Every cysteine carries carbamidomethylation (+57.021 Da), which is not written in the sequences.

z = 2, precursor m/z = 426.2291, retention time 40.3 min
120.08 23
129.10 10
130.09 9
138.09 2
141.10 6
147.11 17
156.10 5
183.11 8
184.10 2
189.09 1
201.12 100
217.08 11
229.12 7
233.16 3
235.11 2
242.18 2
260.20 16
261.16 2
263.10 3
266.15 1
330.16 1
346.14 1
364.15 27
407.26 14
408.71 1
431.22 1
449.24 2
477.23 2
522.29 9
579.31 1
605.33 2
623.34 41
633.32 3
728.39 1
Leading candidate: DLTDFLK (99%)
Elemental formula: C39H62N8O13; Mass error: +0.0 ppm; Explained intensity: 90%; Protein match: Collagen alpha-3(VI) chain (Col6a3, E9PWQ3); Residues: 2570-2576; Protein's organism: Mus musculus; Neutral mass: 850.444 Da; Residues the ladder does not order: D1-L2
Ions assigned:
| m/z | ion |
|---|---|
| 120.08 | Imm-F |
| 129.10 | y1-H2O |
| 130.09 | y1-NH3 |
| 147.11 | y1 |
| 189.09 | internal TD-CO |
| 201.12 | a2 |
| 217.08 | internal TD |
| 229.12 | b2 |
| 233.16 | internal FL-CO |
| 235.11 | internal DF-CO |
| 242.18 | y2-H2O |
| 260.20 | y2 |
| 261.16 | internal FL |
| 263.10 | internal DF |
| 330.16 | b3 |
| 346.14 | internal TDF-H2O |
| 364.15 | internal TDF |
| 407.26 | y3 |
| 477.23 | internal LTDF |
| 522.29 | y4 |
| 605.33 | y5-H2O |
| 623.34 | y5 |

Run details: The analysed material came from Mus musculus. Sample conditions: extract: FFPE tissue, SDS lysis, FASP trypsin digestion. Proteins were subjected to digestion with trypsin. Instrument = Orbitrap Exploris 480.